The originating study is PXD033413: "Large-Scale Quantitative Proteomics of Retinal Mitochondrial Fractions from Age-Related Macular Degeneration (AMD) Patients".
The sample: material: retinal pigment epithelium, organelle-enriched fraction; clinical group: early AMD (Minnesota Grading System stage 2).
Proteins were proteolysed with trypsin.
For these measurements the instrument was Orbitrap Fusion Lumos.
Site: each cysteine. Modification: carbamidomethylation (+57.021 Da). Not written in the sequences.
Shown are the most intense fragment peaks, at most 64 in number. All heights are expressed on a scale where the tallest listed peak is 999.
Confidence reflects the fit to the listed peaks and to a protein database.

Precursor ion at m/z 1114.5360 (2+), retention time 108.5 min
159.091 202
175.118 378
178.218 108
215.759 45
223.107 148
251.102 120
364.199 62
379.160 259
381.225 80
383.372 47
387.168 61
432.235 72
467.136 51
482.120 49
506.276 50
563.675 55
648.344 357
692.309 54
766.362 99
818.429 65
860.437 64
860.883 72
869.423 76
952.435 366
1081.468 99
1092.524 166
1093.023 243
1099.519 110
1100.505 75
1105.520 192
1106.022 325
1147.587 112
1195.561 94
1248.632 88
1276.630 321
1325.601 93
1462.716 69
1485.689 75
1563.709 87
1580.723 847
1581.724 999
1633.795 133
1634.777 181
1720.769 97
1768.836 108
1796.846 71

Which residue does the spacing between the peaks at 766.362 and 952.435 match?
gap=186.073; residue=tryptophan (W); residue mass=186.079

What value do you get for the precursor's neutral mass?
2227.057 Da; that is (m/z − 1.00728) times 2.

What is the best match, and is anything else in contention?
1. SYQLRPGTMIEWGNYWAR: secure

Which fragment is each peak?
1581.724 is y13+i, 1580.723 is y13, 175.118 is y1, 952.435 is y7, 648.344 is b5, 1106.022 is parent-NH3²⁺, 1276.630 is b11, 379.160 is b3, 159.091 is W immonium, 1105.520 is parent-H2O²⁺, 223.107 is a2, 251.102 is b2, 1147.587 is b10, 1768.836 is a15, 1081.468 is y8, 766.362 is y6, 1325.601 is y10, 1248.632 is a11, 1563.709 is y13-NH3, 432.235 is y3, 1796.846 is b15, 1462.716 is b12, 387.168 is PGTM internal, 692.309 is y5-NH3